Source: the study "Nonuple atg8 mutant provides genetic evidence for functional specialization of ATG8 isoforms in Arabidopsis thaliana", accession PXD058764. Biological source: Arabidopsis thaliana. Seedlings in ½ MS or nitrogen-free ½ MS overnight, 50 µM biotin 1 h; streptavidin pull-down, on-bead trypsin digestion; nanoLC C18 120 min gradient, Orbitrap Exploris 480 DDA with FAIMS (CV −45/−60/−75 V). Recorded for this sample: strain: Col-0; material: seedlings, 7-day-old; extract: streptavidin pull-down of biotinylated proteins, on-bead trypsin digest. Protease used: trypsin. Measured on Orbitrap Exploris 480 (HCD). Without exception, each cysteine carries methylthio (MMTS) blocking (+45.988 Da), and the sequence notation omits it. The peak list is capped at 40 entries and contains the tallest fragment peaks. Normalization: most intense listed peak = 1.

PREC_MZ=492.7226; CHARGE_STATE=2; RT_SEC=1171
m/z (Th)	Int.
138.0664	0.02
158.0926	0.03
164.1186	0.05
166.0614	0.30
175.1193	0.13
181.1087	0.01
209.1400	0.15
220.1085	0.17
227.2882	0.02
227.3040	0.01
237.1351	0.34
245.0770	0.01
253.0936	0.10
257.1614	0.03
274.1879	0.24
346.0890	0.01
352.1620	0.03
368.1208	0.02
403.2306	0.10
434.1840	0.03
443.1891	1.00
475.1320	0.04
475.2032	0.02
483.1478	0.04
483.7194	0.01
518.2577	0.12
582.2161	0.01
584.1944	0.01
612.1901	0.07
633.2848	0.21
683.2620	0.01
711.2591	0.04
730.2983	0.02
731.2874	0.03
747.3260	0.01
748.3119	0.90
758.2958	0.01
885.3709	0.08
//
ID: VHN[Deamidated]DDEVR
Conf.: very high
Theoretical neutral mass: 983.4308 Da; Error: -0.2 ppm; Bonds covered: 7 of 7; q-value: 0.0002; Neutral mass: 983.431 Da; Residues whose order the peaks leave open: none
Peak identities: 158.09 is y1-17 | 175.12 is y1 | 209.14 is a2 | 237.14 is b2 | 245.08 is int. DE | 253.09 is int. HN[Deamidated] | 257.16 is y2-17 | 274.19 is y2 | 346.09 is int. N[Deamidated]DD | 352.16 is b3 | 368.12 is int. HN[Deamidated]D | 403.23 is y3 | 434.18 is y7-18(2+) | 443.19 is y7(2+) | 475.13 is int. N[Deamidated]DDE | 483.15 is int. HN[Deamidated]DD | 483.72 is precursor-18(2+) | 518.26 is y4 | 582.22 is b5 | 633.28 is y5 | 683.26 is a6 | 711.26 is b6 | 730.30 is y6-18 | 731.29 is y6-17 | 748.31 is y6 | 885.37 is y7